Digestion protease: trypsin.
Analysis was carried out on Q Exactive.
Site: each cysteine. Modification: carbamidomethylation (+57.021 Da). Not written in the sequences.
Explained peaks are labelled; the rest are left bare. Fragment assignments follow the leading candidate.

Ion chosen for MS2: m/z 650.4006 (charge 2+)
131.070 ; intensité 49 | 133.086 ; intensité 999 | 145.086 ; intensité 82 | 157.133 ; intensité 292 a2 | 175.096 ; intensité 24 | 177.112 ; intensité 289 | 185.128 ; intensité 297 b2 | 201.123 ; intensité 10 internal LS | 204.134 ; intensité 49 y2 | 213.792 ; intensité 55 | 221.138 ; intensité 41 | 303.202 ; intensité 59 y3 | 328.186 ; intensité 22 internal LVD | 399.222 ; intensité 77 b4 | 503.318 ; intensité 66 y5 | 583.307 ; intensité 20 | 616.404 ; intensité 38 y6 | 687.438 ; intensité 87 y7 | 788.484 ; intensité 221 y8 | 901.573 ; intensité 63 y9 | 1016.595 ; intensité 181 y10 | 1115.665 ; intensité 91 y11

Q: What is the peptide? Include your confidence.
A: ALVDITALSLVGK, secure

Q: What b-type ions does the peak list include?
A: b2 and b4.

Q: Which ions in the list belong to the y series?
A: y2, y3, y5, y6, y7, y8, y9, y10 and y11.

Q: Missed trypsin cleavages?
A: Count: 0.